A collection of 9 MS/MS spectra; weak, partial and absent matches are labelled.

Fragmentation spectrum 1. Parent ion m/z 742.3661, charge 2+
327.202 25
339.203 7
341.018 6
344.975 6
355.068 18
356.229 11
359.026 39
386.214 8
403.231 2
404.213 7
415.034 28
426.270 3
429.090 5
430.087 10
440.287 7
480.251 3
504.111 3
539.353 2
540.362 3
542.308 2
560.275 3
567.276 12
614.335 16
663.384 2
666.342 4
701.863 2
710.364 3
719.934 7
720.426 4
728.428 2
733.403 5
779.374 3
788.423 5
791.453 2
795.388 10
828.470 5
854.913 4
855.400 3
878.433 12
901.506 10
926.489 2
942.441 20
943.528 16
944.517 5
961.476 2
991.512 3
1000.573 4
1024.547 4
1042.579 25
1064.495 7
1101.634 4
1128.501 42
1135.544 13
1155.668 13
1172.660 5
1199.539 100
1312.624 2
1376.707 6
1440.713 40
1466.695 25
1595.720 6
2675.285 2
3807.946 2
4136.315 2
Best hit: K[+43.0058]IAWM[+15.9949]EVYAGEK
P(correct): 0.90
Annotated peaks:
m/z 339.203: b3-NH3+
m/z 356.229: b3+
m/z 404.213: y4+
m/z 542.308: b4+
m/z 567.276: y5+
m/z 666.342: y6+
m/z 710.364: p-CH4SO++
m/z 795.388: y7+
m/z 1128.501: y9+
m/z 1135.544: y10-CH4SO+
m/z 1199.539: y10+
m/z 1312.624: y11+

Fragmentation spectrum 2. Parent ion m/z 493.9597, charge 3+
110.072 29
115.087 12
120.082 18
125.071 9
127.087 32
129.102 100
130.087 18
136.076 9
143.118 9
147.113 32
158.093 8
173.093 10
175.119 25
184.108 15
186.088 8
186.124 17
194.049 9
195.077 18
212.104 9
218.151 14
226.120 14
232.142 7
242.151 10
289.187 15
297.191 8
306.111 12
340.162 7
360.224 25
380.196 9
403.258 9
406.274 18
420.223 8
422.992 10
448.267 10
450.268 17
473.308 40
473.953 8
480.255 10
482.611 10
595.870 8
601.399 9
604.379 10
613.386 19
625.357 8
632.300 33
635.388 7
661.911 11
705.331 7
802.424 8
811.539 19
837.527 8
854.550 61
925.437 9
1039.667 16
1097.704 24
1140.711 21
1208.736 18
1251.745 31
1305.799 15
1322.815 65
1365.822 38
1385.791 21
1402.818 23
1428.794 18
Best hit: NPQTGK[+43.0058]PIKIAAAK
P(correct): 0.85
Alternatives: something else 0.15
Annotated peaks:
m/z 129.102: y1-H2O+
m/z 130.087: y1-NH3+
m/z 147.113: y1+
m/z 184.108: a2+
m/z 195.077: b2-NH3+
m/z 212.104: b2+
m/z 218.151: y2+
m/z 289.187: y3+
m/z 340.162: b3+
m/z 360.224: y4+
m/z 406.274: y8++
m/z 473.308: y5+
m/z 601.399: y6+
m/z 811.539: y8+
m/z 1039.667: y10+
m/z 1140.711: y11+
m/z 1251.745: y12-NH3+
m/z 1365.822: y13+

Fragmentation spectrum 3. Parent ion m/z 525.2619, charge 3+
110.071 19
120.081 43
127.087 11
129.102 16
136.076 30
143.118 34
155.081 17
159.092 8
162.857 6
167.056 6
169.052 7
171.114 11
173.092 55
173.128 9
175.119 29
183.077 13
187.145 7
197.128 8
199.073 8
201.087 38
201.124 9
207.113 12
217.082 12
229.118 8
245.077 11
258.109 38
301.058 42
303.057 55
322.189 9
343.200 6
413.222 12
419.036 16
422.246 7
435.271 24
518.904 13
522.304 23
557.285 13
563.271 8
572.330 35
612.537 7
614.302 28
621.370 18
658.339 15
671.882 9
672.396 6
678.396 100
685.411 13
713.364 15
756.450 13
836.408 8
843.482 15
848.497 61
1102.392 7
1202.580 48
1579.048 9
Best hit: EAGLDEDSAIHLFR at M+1
P(correct): 0.99
Annotated peaks:
m/z 110.071: immonium H
m/z 120.081: immonium F
m/z 173.092: a2+
m/z 175.119: y1+
m/z 183.077: b2-H2O+
m/z 201.087: b2+
m/z 258.109: b3+
m/z 322.189: y2+
m/z 422.246: y7++
m/z 435.271: y3+
m/z 572.330: y4+
m/z 658.339: y11++
m/z 685.411: y5+
m/z 713.364: y13-H2O++
m/z 756.450: y6+
m/z 843.482: y7+
m/z 1202.580: y10+

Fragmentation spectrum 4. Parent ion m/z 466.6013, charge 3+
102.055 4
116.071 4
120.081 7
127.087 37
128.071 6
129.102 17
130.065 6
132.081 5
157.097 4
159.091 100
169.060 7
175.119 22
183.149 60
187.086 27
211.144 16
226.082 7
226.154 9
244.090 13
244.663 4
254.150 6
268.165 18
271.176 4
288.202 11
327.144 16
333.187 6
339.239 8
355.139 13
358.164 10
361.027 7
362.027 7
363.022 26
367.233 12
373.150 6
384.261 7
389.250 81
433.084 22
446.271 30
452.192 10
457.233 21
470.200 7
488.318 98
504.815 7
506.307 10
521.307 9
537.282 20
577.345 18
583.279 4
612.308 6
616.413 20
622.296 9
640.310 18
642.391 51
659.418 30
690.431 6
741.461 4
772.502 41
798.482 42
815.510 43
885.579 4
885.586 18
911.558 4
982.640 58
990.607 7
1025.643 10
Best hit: EGWPIGVK[+43.0058]VTLR
P(correct): 0.90
Annotated peaks:
m/z 102.055: a1+
m/z 129.102: int. GV-CO
m/z 157.097: int. GV
m/z 159.091: immonium W
m/z 169.060: b2-H2O+
m/z 175.119: y1+
m/z 183.149: int. PI-CO
m/z 211.144: int. PI
m/z 244.663: y4++
m/z 268.165: int. PIG
m/z 271.176: y2-NH3+
m/z 288.202: y2+
m/z 355.139: b3-H2O+
m/z 367.233: int. PIGV
m/z 373.150: b3+
m/z 389.250: y3+
m/z 452.192: b4-H2O+
m/z 470.200: b4+
m/z 488.318: y4+
m/z 504.815: y9-NH3++
m/z 622.296: b6-H2O+
m/z 640.310: b6+
m/z 642.391: y5-NH3+
m/z 659.418: y5+
m/z 741.461: y6-NH3+
m/z 798.482: y7-NH3+
m/z 815.510: y7+
m/z 911.558: y8-NH3+
m/z 1025.643: y9+

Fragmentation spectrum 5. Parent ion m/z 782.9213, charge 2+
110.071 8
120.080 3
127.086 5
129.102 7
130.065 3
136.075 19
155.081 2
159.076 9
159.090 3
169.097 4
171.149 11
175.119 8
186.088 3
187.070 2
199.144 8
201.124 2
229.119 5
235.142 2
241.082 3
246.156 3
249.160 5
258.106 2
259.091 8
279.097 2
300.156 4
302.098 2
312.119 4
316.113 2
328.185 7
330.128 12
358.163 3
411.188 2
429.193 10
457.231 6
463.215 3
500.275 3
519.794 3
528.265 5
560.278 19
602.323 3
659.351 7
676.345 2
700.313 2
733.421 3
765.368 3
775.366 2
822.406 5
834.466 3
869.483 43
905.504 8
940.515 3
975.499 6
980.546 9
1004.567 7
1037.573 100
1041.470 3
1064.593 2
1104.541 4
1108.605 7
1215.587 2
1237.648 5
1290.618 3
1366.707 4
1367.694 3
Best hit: VVEEAPAPGLGAE[+57.0215]LR
P(correct): 0.70
Alternatives: something else 0.30
Annotated peaks:
m/z 127.086: int. PG-CO
m/z 155.081: int. PG
m/z 169.097: int. AP
m/z 171.149: a2+
m/z 175.119: y1+
m/z 199.144: b2+
m/z 201.124: int. VE-CO
m/z 229.119: int. VE
m/z 241.082: int. EE-H2O
m/z 258.106: int. AE[+57.0215]
m/z 259.091: int. EE
m/z 300.156: int. E[+57.0215]L
m/z 312.119: int. EEA-H2O
m/z 328.185: b3+
m/z 330.128: int. EEA
m/z 358.163: int. VEE
m/z 457.231: b4+
m/z 528.265: b5+
m/z 602.323: y5+
m/z 869.483: y8+
m/z 940.515: y9+
m/z 1037.573: y10+
m/z 1108.605: y11+
m/z 1237.648: y12+
m/z 1366.707: y13+

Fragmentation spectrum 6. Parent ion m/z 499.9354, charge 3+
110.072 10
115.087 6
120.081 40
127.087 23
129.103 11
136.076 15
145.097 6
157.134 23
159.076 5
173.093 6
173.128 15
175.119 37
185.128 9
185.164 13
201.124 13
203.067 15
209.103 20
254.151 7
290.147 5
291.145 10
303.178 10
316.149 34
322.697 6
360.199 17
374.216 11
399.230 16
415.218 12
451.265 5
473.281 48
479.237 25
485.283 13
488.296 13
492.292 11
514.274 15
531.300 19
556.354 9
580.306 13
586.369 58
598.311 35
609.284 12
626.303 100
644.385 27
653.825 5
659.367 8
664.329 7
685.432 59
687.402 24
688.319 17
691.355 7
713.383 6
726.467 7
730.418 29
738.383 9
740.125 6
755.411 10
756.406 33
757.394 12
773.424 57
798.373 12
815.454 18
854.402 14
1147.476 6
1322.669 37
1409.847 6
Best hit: AHVGNFVELK[+43.0058]NAR
P(correct): 0.90
Annotated peaks:
m/z 110.072: immonium H
m/z 120.081: immonium F
m/z 175.119: y1+
m/z 209.103: b2+
m/z 322.697: y5++
m/z 360.199: y3+
m/z 479.237: b5+
m/z 514.274: y4-NH3+
m/z 531.300: y4+
m/z 598.311: a6+
m/z 609.284: b6-NH3+
m/z 626.303: b6+
m/z 644.385: y5+
m/z 653.825: b12-NH3++
m/z 755.411: y6-H2O+
m/z 756.406: y6-NH3+
m/z 773.424: y6+

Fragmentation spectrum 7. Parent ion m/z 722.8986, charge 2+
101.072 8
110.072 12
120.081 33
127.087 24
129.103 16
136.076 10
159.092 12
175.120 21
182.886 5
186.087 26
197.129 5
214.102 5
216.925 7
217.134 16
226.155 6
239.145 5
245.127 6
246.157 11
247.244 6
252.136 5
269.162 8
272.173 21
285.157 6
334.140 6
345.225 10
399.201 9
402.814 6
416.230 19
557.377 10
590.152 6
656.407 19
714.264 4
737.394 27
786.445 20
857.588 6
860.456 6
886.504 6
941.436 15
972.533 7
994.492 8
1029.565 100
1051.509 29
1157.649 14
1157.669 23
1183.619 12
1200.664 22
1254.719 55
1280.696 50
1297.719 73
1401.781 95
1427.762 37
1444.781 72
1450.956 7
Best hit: FPK[+43.0058]GSVNDLVVAR
P(correct): 0.85
Alternatives: something else 0.15
Annotated peaks:
m/z 120.081: immonium F
m/z 175.120: y1+
m/z 217.134: a2+
m/z 245.127: b2+
m/z 246.157: y2+
m/z 345.225: y3+
m/z 399.201: b3-NH3+
m/z 416.230: b3+
m/z 557.377: y5+
m/z 786.445: y7+
m/z 972.533: y9+
m/z 1029.565: y10+
m/z 1200.664: y11+
m/z 1280.696: y12-NH3+
m/z 1297.719: y12+
m/z 1444.781: p+

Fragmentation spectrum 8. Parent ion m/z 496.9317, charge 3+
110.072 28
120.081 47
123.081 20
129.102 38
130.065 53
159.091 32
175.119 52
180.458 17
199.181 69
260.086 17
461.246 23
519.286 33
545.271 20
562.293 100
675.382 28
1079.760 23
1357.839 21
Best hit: LLGDGWTAITK[+43.0058]DR
P(correct): 0.40
Alternatives: something else 0.60
Annotated peaks:
m/z 159.091: immonium W
m/z 175.119: y1+
m/z 199.181: a2+
m/z 461.246: y3+
m/z 545.271: y4-NH3+
m/z 562.293: y4+
m/z 675.382: y5+

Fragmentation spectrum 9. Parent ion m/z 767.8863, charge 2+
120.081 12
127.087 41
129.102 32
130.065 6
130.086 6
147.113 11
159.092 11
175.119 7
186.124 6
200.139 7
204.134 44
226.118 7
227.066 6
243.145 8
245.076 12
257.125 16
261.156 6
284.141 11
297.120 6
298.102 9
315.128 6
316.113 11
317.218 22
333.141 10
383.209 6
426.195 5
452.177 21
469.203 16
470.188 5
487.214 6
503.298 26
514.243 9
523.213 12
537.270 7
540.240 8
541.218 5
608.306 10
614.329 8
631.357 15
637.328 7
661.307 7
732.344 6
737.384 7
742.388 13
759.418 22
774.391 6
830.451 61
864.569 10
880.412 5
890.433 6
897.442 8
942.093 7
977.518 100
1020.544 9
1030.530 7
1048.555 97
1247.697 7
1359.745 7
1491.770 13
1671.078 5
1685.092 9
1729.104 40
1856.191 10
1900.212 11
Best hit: EDAK[+43.0058]AFAQQWLGK
P(correct): 0.90
Annotated peaks:
m/z 120.081: immonium F
m/z 129.102: y1-H2O+
m/z 130.086: y1-NH3+
m/z 147.113: y1+
m/z 159.092: immonium W
m/z 186.124: y2-H2O+
m/z 204.134: y2+
m/z 227.066: b2-H2O+
m/z 243.145: int. AK[+43.0058]
m/z 245.076: b2+
m/z 257.125: int. QQ
m/z 298.102: b3-H2O+
m/z 316.113: b3+
m/z 317.218: y3+
m/z 469.203: b4-H2O+
m/z 470.188: b4-NH3+
m/z 487.214: b4+
m/z 503.298: y4+
m/z 514.243: int. AQQW
m/z 540.240: b5-H2O+
m/z 614.329: y5-NH3+
m/z 631.357: y5+
m/z 742.388: y6-NH3+
m/z 759.418: y6+
m/z 830.451: y7+
m/z 977.518: y8+
m/z 1048.555: y9+

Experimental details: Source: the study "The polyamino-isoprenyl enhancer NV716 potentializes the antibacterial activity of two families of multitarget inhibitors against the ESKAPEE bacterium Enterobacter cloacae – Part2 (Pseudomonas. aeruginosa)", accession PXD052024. The material is from Pseudomonas aeruginosa BWHPSA046. Target proteins of the cyclophostin/cyclipostin analog inhibitor probe CyC32yne were captured from a total lysate of Pseudomonas aeruginosa PAO1 by click-chemistry activity-based protein profiling. Probe-treated lysate was compared with a DMSO control lysate by label-free proteomics. Lysate (1 mg/mL) incubated with CyC32yne 200 µM or DMSO overnight; click reaction with desthiobiotin-PEG3-azide; acetone precipitation; streptavidin enrichment; in-gel trypsin digestion; nanoLC-MS/MS on Q Exactive Plus (HCD). The digestion used trypsin. Data were collected on Q Exactive Plus. Processing: isotope clusters collapsed and converted to charge 1; other peaks left as measured.